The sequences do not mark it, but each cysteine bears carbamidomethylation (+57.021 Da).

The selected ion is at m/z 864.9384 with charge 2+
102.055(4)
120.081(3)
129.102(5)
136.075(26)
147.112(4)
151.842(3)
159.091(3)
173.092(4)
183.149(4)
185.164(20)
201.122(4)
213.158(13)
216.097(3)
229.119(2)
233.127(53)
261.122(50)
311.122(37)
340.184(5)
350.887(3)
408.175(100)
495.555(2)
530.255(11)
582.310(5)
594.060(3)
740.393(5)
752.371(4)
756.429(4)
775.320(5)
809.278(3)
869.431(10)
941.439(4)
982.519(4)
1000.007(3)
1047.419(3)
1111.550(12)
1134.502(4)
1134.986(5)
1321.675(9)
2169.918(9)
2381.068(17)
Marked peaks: 102.055: imm. E; 136.075: imm. Y; 216.097: b2; 233.127: int(PY-CO); 261.122: int(PY); 311.122: y2; 340.184: int(PEL); 408.175: y3; 530.255: b5; 582.310: int(PELLE); 869.431: b8; 982.519: b9; 1111.550: b10
ID: TNGKEPELLEPIPYE
How sure: 98%
Mods: none
Chemical formula: C78H121N17O27
Mass error: +0.3 ppm
Share of listed intensity explained: 69%
Backbone bonds with an ion: 7 of 14
Protein's organism: Homo sapiens
Precursor neutral mass: 1727.862 Da
Residues whose order the peaks leave open: T1-N2, G3-E5, P6-L8, P11-I12, Y14-E15

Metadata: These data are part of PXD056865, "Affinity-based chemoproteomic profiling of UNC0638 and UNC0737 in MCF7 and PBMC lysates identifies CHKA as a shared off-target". In terms of species, the sample is from Homo sapiens. The sample: strain: peripheral blood mononuclear cells; material: whole cell lysate; extract: affinity pull-down on immobilised UNC0965 (biotinylated UNC0638). Digest: trypsin. Data acquired on Q Exactive. Multiply charged fragments may be listed at their singly charged m/z, since the data were charge-deconvoluted.